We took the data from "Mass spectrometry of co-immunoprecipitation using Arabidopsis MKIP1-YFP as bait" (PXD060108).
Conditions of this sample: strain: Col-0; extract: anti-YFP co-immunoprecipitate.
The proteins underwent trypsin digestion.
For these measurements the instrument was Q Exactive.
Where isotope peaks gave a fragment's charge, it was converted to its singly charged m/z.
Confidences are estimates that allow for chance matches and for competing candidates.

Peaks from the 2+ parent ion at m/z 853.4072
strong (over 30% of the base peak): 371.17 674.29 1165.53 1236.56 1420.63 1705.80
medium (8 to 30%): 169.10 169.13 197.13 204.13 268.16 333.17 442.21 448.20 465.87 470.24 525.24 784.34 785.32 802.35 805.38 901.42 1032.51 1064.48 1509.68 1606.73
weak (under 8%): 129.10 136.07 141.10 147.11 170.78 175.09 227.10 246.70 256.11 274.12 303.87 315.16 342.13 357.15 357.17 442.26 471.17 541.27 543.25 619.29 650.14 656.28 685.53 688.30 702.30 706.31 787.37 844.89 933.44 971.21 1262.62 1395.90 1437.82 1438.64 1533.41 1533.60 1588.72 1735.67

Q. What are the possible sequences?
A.
1. VPAW(ox)ATYVQPEDEGK [high, 90%]

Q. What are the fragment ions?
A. y1-H2O = 129.10, immonium Y = 136.07, int. PA-CO = 141.10, y1 = 147.11, int. PA = 169.10, a2 = 169.13, b2 = 197.13, y2 = 204.13, int. PE = 227.10, b3 = 268.16, int. AW(ox) = 274.12, y3-H2O = 315.16, y3 = 333.17, int. PED = 342.13, int. PAW(ox) = 371.17, y8-H2O++ = 442.21, y4 = 448.20, b4 = 470.24, int. PEDE = 471.17, b5 = 541.27, int. PAW(ox)AT = 543.25, y6-H2O = 656.28, y6 = 674.29, int. PAW(ox)ATY = 706.31, y7-H2O = 784.34, y7-NH3 = 785.32, b7-H2O = 787.37, y7 = 802.35, b7 = 805.38, precursor-NH3++ = 844.89, y8 = 901.42, b9 = 1032.51, y9 = 1064.48, y10 = 1165.53, y11 = 1236.56, y12-H2O = 1420.63, y12 = 1438.64, y13 = 1509.68, y14-H2O = 1588.72, y14 = 1606.73, precursor = 1705.80

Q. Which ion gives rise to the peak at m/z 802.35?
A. The ion y7 gives the peak at m/z 802.35; it corresponds to the last 7 residues (QPEDEGK), charge 1+.

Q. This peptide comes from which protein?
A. 1,4-alpha-glucan-branching enzyme 3, chloroplastic/amyloplastic (SBE3, D2WL32), residues 356 to 370 (not unique: other genes encoding it, 1).

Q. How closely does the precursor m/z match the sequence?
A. Compared with the calculated m/z (853.4070), the error amounts to +0.2 ppm.